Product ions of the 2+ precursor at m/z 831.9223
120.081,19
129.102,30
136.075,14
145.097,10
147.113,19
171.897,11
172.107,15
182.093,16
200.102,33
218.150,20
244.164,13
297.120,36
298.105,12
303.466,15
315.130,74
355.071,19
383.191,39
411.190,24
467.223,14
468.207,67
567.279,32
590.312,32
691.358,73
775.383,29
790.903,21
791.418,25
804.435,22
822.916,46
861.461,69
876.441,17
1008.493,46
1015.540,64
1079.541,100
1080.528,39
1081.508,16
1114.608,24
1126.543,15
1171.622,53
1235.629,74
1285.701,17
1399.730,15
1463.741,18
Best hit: QADIGVAM(+15.99)GITGTDVAK, probability 99%
Mods: oxidation on M8
Monoisotopic mass: 1661.8294 Da
Mass error: +0.4 ppm
Explained intensity: 75%
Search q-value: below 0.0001
From protein: P-type calcium transport ATPase (BATR1942_05620, A0ABN3ZBE9)
Peaks accounted for: 147.113 = y1, 218.150 = y2, 590.312 = y6, 691.358 = y7, 804.435 = y8, 861.461 = y9, 1008.493 = y10, 1079.541 = y11, 1235.629 = y13, 1463.741 = y15, 200.102 = b2, 315.130 = b3, 129.102 = y1-H2O, 1015.540 = y11-CH4SO, 1114.608 = y12-CH4SO, 1171.622 = y13-CH4SO, 182.093 = b2-H2O, 297.120 = b3-H2O, 298.105 = b3-NH3, 411.190 = b4-NH3, 467.223 = b5-H2O, 468.207 = b5-NH3, 567.279 = b6-NH3, 172.107 = a2, 822.916 = p-H2O++

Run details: The sample was obtained from Bacillus atrophaeus ATCC 9372. Sample details: strain: ATCC 9372; material: spores; extract: SDS-PAGE single band, trypsin digest. Digestion protease: trypsin. Mass spectrometer: Q Exactive HF.